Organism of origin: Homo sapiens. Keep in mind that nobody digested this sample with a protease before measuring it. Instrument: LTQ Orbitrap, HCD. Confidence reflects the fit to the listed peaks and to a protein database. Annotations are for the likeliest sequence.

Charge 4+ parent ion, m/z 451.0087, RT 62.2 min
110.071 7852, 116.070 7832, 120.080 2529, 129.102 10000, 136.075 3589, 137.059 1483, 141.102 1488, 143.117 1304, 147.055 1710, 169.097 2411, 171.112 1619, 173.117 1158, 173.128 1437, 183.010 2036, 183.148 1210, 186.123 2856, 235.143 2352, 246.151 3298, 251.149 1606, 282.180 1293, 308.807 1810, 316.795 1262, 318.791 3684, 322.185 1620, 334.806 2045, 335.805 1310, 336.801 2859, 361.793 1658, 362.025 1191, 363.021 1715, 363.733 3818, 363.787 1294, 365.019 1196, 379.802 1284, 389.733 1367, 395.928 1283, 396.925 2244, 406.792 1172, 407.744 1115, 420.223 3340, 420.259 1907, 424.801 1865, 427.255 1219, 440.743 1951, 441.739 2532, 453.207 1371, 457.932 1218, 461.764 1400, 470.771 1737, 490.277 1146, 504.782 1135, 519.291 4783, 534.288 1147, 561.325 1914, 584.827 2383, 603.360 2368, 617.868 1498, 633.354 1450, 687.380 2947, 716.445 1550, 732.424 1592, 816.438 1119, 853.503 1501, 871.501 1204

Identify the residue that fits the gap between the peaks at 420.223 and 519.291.
A difference of 99.068 is observed; it matches valine (V), residue mass 99.068.

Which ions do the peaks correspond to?
116.070 is y1 +P; 420.223 is b4; 519.291 is b5 +V; 687.380 is b7 +PA; 871.501 is b9 +IA; 504.782 is b10²⁺ +H; 561.325 is b11²⁺ +L; 617.868 is b12²⁺ +I; 457.932 is b13³⁺ +H; 584.827 is y11-NH3²⁺; 633.354 is y12-NH3²⁺; 120.080 is b3-H2O²⁺; 282.180 is int. PAI; 322.185 is int. IAH; 490.277 is int. PAIAH; 603.360 is int. PAIAHL; 110.071 is imm. H; 136.075 is imm. Y

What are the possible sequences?
AGKYVPAIAHLIHSLNP
Match probability: 99%

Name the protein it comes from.
Probable serine carboxypeptidase CPVL (CPVL, Q9H3G5), residues 206 to 222.

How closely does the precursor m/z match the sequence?
Calculated m/z 451.0084 implies an error of +0.6 ppm.

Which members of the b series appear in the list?
b4, b5, b7, b9, b10, b11, b12 and b13.